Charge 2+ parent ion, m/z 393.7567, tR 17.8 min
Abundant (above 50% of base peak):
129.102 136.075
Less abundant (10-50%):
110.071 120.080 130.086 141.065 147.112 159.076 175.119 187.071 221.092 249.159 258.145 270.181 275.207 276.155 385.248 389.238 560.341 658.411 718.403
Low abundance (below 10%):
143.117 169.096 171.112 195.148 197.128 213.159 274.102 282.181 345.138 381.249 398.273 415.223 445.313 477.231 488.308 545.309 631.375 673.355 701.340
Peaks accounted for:
147.112  y1
389.238  y3
488.308  y4
658.411  y6
398.273  b4
129.102  y1-H2O
130.086  y1-NH3
282.181  b3-NH3
381.249  b4-NH3
270.181  int(VAV)
Best match: KVAVELK, probability 85% or KVAVLEK, probability 10%
These differ by one swap of neighbours.
Chemical formula: C36H67N9O10
Precursor error: -2.8 ppm
Explained intensity: 39%
Cleavages seen: 4 of 6
Species: Homo sapiens
Measured neutral mass: 785.499 Da
Residues whose order the peaks leave open: V2-A3, E5-L6
Another precursor seems to contribute: IYGESADAVKK, 3+, precursor 394.21. Ions: y2 275.207, y4 445.313, y5 560.341, y6 631.375, y7 718.403

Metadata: This sample is of Homo sapiens origin. Sample details: strain: A549; material: cell lysate immunoprecipitate; genotype: FGFR3 overexpression; extract: anti-FLAG immunoprecipitation. Peptides were produced with trypsin as the protease. Instrument: Orbitrap Exploris 480, HCD.